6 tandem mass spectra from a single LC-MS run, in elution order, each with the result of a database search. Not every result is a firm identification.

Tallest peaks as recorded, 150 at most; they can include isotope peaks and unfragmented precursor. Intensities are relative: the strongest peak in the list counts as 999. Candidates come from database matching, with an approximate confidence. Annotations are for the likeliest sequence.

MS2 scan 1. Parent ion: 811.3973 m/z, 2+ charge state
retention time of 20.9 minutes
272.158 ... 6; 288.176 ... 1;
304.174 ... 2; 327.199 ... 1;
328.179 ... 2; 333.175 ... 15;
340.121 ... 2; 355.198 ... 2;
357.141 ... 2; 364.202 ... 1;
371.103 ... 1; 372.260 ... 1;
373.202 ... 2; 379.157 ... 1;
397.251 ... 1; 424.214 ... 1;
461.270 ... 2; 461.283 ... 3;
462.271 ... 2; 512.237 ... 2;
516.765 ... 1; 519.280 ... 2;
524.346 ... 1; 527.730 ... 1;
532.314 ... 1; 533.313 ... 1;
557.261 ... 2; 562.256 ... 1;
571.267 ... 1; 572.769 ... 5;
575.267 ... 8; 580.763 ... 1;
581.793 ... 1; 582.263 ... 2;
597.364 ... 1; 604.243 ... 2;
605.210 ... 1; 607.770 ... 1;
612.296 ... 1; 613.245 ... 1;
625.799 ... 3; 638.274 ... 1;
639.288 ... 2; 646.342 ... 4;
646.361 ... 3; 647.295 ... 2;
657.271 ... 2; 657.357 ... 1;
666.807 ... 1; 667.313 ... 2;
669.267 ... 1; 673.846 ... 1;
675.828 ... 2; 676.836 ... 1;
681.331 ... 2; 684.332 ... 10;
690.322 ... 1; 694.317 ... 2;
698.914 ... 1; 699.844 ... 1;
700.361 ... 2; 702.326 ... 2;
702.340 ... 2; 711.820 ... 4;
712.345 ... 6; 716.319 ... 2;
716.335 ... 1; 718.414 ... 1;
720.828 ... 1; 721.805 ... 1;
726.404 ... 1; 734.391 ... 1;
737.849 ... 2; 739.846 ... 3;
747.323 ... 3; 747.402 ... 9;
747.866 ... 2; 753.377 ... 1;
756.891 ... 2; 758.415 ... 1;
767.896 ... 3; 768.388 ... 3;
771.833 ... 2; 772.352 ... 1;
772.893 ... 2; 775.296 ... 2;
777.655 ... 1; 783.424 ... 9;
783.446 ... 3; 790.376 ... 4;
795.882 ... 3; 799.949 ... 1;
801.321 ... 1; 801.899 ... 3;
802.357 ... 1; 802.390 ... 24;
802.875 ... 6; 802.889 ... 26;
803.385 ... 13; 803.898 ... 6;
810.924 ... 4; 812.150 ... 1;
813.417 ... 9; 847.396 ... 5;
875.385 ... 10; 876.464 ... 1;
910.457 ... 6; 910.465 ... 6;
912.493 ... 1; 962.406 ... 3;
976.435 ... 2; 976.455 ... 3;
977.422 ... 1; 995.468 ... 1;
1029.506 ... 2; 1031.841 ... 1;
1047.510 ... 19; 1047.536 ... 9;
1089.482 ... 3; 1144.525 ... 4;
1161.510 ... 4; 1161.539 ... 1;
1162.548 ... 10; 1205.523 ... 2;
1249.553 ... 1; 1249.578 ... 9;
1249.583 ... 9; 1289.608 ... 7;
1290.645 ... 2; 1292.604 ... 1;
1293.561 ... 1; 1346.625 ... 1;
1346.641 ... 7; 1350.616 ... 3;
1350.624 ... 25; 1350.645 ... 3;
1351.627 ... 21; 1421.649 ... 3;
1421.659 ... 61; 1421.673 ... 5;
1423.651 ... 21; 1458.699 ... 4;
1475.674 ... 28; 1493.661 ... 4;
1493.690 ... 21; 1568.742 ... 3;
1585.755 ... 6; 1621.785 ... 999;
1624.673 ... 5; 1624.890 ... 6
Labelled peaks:
272.16	b3
333.18	y3
355.20	b4-H2O
373.20	b4
461.27	y4
532.31	y5
557.26	b6-H2O
572.77	y10-H2O²⁺
575.27	b6
646.34	y6
666.81	y12-H2O²⁺
667.31	y12-NH3²⁺
675.83	y12²⁺
694.32	b7-H2O
702.33	y13-H2O²⁺
747.40	y7
802.39	p-H2O²⁺
802.89	p-NH3²⁺
803.39	p-NH3²⁺ iso1
847.40	a8
875.39	b8
910.46	y8
976.44	b9
1029.51	y9-H2O
1047.51	y9
1144.53	y10-H2O
1161.51	b11
1162.55	y10
1249.58	y11
1289.61	b12
1346.63	b13
1350.62	y12
1351.63	y12 iso1
1421.66	y13
1475.67	b14
1621.79	p
Peptide matches:
1) SLATSDHYTNAKGEK | fairly confident, 90%
Chemical formula: C68H108N20O26; Bond coverage: 13 of 14; Protein: Single-stranded DNA-binding protein (ssb, A0A3M7TI54)

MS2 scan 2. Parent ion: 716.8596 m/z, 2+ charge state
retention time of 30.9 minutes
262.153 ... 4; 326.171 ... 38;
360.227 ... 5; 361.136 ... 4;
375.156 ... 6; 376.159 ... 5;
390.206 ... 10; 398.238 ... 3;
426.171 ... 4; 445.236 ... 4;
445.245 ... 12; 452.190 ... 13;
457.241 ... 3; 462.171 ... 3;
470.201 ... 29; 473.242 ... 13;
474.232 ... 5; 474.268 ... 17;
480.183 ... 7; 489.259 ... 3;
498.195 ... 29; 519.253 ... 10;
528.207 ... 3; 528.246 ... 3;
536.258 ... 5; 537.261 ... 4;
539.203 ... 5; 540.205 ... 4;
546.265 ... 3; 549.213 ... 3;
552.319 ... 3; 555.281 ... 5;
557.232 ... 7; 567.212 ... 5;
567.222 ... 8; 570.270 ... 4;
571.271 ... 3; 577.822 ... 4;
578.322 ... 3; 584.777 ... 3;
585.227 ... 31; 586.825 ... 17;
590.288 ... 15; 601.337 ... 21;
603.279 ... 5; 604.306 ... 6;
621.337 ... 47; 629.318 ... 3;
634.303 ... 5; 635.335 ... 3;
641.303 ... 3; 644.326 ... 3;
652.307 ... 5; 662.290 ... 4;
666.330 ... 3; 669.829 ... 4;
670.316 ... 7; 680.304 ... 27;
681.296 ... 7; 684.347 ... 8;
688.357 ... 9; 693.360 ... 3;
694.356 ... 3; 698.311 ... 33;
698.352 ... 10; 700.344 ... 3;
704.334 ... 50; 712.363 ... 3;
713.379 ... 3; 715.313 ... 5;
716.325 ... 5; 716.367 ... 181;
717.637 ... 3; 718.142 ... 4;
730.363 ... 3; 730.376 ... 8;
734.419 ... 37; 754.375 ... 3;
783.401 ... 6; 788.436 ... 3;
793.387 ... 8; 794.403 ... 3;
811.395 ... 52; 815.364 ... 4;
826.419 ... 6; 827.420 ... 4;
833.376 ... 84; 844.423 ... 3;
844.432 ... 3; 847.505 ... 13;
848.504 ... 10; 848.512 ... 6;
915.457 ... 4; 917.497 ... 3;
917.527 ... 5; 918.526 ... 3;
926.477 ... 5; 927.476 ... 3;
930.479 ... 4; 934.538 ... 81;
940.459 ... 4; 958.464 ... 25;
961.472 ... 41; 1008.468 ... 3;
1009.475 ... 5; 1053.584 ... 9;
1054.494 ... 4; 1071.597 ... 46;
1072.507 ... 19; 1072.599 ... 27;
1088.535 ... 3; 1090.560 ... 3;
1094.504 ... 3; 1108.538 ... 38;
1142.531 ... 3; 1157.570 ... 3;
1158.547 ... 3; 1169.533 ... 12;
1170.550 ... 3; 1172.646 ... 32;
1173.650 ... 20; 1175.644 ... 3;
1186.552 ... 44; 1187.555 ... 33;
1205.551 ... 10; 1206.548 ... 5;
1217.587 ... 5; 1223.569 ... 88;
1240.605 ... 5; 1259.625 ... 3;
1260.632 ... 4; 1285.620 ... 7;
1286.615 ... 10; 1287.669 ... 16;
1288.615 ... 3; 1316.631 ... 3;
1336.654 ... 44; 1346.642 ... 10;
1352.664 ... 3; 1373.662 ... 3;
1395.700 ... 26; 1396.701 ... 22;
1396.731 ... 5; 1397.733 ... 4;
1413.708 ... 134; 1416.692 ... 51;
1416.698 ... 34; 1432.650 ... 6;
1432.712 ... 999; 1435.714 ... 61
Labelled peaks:
360.23	y3
361.14	b4
376.16	FNN internal
457.24	y4-NH3
470.20	a5
474.27	y4
480.18	b5-H2O
498.20	b5
528.25	b10-NH3²⁺
557.23	a6
567.21	b6-H2O
577.82	y10-H2O²⁺
578.32	y10-H2O²⁺ iso1
584.78	b11-H2O²⁺
585.23	b6
586.83	y10²⁺
604.31	y5-NH3
621.34	y5
634.30	b12-H2O²⁺
635.34	y11-H2O²⁺
670.32	a7
680.30	b7-H2O
698.31	b7
716.37	p²⁺
734.42	y6
783.40	a8
793.39	b8-H2O
811.40	b8
847.51	y7
848.50	y7 iso1
848.51	y7 iso1
934.54	y8
940.46	b9-H2O
958.46	b9
1053.58	y9-H2O
1054.49	b10-H2O
1071.60	y9
1072.51	b10
1072.60	y9 iso1
1169.53	b11-NH3
1172.65	y10
1173.65	y10 iso1
1186.55	b11
1187.56	b11 iso1
1285.62	b12
1286.62	b12 iso1
1287.67	y11
Peptide matches:
1) GSDTHSLIFNNVK at M+1 | fairly confident, 90%
Chemical formula: C62H98N18O21; Bond coverage: 11 of 12

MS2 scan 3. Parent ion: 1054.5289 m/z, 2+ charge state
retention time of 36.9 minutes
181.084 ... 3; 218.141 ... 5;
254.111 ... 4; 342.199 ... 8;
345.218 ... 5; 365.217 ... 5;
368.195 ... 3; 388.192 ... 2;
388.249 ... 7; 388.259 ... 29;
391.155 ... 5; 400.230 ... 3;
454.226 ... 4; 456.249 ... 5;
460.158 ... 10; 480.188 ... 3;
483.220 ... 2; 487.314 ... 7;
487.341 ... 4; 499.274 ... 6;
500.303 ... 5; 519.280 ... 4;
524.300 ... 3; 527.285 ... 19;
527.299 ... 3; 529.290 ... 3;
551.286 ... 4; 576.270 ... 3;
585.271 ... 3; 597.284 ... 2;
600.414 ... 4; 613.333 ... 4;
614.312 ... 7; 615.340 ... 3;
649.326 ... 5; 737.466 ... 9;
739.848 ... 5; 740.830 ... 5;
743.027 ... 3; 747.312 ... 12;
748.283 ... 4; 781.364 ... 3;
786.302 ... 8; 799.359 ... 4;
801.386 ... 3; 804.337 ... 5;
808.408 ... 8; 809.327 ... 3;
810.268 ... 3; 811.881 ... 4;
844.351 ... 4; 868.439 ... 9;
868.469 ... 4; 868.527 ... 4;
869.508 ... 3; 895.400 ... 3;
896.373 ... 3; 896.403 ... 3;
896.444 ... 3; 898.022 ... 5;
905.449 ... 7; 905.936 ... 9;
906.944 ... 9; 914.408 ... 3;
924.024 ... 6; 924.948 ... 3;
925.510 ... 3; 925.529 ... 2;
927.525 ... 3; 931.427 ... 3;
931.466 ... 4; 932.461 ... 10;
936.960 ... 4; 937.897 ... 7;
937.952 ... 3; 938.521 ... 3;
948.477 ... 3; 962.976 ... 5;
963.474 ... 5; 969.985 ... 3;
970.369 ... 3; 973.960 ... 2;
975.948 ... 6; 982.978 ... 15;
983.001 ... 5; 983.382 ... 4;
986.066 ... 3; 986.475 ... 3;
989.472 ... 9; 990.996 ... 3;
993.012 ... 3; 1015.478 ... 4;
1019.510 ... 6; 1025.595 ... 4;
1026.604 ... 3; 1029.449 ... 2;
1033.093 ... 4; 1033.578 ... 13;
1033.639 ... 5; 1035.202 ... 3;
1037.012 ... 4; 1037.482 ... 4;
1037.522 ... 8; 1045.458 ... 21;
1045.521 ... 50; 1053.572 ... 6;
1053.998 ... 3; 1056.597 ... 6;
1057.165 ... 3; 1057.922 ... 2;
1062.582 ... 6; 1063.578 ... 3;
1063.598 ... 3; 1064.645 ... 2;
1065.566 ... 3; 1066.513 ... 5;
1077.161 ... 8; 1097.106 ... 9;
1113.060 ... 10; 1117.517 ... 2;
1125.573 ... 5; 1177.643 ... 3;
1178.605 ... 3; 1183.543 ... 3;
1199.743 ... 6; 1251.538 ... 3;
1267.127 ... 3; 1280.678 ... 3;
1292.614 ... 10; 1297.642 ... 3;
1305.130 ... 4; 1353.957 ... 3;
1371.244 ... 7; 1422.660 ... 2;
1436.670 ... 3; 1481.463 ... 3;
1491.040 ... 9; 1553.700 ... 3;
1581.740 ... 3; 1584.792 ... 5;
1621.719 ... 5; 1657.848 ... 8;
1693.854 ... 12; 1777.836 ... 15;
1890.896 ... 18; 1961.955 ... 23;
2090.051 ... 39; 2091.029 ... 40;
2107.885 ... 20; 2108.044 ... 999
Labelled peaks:
388.26	y4
527.29	b5
597.28	b6-NH3
600.41	y6
614.31	b6
737.47	y7
896.44	y17-NH3²⁺
914.41	b9-NH3
925.53	y9
936.96	b18-H2O²⁺
1029.45	b10-NH3
1045.52	p-H2O²⁺
1062.58	y10
1063.58	y10 iso1
1183.54	b11
1621.72	b15
1777.84	b17
1890.90	b18
1961.96	b19
Peptide matches:
1) ALN(deam)NLSTTDDHGMHIVGLAK | tentative, 45%
2) ALNN(deam)LSTTDDHGMHIVGLAK | tentative, 40%

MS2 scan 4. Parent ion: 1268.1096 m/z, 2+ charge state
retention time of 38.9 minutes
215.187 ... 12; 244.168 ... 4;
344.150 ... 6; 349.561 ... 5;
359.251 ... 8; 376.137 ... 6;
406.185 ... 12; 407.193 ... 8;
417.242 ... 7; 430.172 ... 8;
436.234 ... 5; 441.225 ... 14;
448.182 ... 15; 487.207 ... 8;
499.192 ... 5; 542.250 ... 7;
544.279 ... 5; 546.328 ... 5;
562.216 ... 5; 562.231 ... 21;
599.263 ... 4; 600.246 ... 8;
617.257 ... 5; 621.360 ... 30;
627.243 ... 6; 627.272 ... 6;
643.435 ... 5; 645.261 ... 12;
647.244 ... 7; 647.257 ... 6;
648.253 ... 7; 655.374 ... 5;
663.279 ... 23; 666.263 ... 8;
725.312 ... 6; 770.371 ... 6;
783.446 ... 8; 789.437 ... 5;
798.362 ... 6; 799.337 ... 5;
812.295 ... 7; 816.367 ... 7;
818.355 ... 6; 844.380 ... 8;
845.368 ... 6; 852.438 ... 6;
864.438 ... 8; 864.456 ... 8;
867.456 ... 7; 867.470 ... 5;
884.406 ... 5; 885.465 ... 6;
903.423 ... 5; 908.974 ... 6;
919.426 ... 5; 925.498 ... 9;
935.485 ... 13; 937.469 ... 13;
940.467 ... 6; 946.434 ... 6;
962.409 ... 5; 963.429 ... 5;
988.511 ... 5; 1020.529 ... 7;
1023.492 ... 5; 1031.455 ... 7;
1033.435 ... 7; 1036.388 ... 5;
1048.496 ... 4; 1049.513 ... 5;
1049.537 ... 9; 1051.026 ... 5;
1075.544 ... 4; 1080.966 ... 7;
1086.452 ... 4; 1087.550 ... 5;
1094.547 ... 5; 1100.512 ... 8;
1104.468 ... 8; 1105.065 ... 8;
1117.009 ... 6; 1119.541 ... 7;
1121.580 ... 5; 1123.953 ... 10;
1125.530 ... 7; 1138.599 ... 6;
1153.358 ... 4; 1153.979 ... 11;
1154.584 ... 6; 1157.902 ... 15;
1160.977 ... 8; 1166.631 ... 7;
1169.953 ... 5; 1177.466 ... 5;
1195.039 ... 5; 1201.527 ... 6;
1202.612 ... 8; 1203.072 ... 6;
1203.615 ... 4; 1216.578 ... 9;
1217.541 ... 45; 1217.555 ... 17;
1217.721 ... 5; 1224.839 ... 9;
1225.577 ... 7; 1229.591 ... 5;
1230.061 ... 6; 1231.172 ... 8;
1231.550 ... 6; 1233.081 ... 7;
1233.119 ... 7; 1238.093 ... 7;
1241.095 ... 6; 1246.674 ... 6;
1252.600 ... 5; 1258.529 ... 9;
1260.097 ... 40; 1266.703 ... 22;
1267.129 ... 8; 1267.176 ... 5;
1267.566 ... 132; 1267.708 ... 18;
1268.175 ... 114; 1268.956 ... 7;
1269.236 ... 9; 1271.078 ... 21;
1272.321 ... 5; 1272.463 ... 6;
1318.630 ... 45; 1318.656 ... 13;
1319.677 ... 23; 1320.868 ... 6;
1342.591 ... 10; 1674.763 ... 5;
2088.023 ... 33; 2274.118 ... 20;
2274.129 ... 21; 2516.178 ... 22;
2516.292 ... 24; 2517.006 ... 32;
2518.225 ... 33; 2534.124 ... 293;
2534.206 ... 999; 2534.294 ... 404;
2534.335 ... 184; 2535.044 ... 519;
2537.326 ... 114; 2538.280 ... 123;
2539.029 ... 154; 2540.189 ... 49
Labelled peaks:
244.17	y2
430.17	b4-H2O
448.18	b4
562.23	b5
621.36	y5
645.26	b6-H2O
663.28	b6
864.44	y8
935.49	y9
1033.44	b10
1049.54	y10
1086.45	b11-H2O
1104.47	b11
1217.54	b12
1318.66	y13
2088.02	y21
2274.13	y23
Peptide matches:
1) TC(cam)SVNTPTGN(deam)AIPTANAGADYTIPK | leaning, 80%

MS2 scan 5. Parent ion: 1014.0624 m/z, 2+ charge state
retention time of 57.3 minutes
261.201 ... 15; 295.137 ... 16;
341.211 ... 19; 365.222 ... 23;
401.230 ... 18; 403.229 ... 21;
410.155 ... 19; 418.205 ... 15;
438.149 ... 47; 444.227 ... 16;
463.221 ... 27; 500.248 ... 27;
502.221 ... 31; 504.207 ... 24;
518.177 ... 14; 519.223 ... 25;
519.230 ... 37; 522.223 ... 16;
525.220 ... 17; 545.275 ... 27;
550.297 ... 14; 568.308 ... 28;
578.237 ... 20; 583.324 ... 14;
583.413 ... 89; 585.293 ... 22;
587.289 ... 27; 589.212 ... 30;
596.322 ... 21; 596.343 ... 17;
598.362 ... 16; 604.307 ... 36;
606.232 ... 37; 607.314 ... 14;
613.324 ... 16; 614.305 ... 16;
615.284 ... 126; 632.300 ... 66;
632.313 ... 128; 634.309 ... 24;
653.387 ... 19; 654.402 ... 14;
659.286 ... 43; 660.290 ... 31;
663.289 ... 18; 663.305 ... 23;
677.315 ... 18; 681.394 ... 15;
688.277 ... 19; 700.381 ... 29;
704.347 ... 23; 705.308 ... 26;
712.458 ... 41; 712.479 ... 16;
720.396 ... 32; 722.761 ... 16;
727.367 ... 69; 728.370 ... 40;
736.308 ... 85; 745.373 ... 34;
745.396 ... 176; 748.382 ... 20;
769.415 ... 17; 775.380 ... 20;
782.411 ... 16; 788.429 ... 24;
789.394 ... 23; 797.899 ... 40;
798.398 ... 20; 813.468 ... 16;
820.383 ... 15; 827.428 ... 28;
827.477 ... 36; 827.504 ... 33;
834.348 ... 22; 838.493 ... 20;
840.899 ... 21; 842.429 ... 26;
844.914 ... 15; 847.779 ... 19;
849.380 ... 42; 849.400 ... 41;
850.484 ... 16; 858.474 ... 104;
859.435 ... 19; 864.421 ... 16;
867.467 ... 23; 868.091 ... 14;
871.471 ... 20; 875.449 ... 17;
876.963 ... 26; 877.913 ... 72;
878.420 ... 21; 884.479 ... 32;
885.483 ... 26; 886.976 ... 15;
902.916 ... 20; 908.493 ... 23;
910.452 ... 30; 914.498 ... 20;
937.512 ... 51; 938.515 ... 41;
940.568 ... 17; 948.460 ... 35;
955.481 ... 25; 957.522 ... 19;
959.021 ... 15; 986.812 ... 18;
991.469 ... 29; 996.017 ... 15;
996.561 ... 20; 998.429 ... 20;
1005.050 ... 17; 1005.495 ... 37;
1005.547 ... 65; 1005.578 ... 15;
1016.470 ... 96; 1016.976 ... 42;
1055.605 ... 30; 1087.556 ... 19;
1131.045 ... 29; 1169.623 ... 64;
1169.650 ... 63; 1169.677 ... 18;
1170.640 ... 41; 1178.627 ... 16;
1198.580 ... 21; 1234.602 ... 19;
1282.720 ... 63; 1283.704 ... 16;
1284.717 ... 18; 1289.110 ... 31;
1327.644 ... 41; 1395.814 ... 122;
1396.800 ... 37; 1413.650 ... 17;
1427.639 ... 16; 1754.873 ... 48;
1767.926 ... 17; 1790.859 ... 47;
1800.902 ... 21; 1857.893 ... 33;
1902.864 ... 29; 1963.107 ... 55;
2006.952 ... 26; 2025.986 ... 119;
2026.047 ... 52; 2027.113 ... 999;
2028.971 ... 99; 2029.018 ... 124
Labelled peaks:
519.22	b5
568.31	b6-CH4SO
583.41	y5
614.31	b6-H2O
615.28	b6-NH3
632.31	b6
681.39	b7-CH4SO
712.46	y6
727.37	b7-H2O
728.37	b7-H2O iso1
745.40	b7
827.48	y7
858.47	b8
876.96	y15-NH3²⁺
940.57	y8
955.48	b9-NH3
957.52	y17²⁺
1005.05	p-H2O²⁺
1005.55	p-NH3²⁺
1055.61	y9
1087.56	b10
1169.65	y10
1282.72	y11
1395.81	y12
1767.93	b16
2027.11	p
Peptide matches:
1) LSGM(ox)NIIINDLDQ(deam)PLIIK | confident, 98%
Chemical formula: C90H155N21O29S; Bond coverage: 11 of 17; Protein: starch synthase (D1631_15570, A0A3M7LAJ4)

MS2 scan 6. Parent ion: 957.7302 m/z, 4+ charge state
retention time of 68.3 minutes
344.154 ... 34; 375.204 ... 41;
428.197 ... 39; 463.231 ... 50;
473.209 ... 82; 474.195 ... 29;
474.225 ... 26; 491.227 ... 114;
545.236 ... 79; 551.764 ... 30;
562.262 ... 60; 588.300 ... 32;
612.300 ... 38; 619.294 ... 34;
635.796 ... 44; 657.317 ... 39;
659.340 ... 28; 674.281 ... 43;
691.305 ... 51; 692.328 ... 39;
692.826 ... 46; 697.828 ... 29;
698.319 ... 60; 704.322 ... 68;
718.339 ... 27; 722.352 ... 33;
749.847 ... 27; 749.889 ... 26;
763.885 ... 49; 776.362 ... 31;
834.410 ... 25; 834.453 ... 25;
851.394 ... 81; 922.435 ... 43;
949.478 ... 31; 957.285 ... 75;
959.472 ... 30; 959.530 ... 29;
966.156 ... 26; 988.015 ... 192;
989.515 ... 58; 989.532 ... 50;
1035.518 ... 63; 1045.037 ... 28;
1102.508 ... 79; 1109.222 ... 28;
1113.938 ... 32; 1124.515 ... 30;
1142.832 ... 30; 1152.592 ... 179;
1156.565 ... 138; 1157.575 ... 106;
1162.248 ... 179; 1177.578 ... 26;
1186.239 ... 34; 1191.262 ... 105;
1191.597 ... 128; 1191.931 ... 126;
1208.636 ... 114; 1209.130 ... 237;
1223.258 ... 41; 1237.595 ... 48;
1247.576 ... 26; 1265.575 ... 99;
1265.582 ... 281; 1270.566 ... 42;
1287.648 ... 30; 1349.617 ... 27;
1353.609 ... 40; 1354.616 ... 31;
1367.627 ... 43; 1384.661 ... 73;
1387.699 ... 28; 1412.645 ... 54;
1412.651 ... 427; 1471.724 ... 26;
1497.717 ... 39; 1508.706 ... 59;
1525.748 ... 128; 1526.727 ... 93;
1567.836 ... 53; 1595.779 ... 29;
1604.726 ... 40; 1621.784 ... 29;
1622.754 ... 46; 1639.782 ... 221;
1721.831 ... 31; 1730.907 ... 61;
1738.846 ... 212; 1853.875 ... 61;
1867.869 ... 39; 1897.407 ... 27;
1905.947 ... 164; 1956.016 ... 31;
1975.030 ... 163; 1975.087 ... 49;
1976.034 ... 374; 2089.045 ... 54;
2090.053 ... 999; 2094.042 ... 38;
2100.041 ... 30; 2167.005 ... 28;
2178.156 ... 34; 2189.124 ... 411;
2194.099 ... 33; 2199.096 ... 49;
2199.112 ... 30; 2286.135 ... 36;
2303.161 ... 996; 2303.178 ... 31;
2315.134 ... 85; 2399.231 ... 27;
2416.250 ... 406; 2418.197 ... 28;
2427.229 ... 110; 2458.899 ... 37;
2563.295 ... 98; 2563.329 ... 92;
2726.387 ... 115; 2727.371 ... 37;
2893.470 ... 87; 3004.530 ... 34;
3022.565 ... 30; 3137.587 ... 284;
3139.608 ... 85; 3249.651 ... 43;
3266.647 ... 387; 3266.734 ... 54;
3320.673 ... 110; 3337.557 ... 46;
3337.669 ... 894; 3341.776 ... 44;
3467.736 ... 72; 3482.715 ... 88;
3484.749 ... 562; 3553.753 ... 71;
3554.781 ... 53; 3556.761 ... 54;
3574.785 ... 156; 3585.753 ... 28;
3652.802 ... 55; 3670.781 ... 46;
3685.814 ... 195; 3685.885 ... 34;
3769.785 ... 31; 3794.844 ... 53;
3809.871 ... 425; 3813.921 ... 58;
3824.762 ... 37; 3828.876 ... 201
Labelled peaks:
344.15	b4
375.20	FLN internal
463.23	a5
473.21	b5-H2O
474.20	b5-NH3
491.23	b5
545.24	b6-NH3
551.76	b11²⁺
562.26	b6
674.28	b7-NH3
691.31	b7
697.83	b13-H2O²⁺
698.32	b13-NH3²⁺
988.02	y16²⁺
1102.51	b11
1162.25	y29³⁺
1191.26	y30³⁺
1191.60	y30³⁺ iso1
1191.93	y30³⁺ iso2
1208.64	y20²⁺
1209.13	y20²⁺ iso1
1237.60	a12
1247.58	b12-H2O
1265.58	b12
1384.66	a13
1412.65	b13
1508.71	b14-NH3
1525.75	b14
1567.84	y13
1621.78	b15-H2O
1622.75	b15-NH3
1639.78	b15
1721.83	b16-NH3
1730.91	y14
1738.85	b16
1853.88	b17
1975.03	y16
1976.03	y16 iso1
2090.05	y17
2189.12	y18
2286.14	y19-NH3
2303.16	y19
2399.23	y20-NH3
2416.25	y20
2563.30	y21
2726.39	y22
2727.37	y22 iso1
3004.53	y25-H2O
3022.57	y25
3137.59	y26
3266.65	y27
3320.67	y28-NH3
3337.67	y28
3467.74	y29-NH3
3484.75	y29
3553.75	y30-H2O
3554.78	y30-H2O iso1
3685.81	y31
Peptide matches:
1) AANSFAEDKPAYFLNVDPFYYIQ(deam)TDKGFIKEPK | leaning, 75%

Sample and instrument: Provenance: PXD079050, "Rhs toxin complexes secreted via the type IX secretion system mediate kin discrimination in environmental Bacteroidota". Species: Chryseobacterium nematophagum. Sample details: material: culture supernatant (secreted proteins); time: overnight culture; extract: TCA precipitation. Protease for the digest: trypsin. Source instrument: timsTOF HT.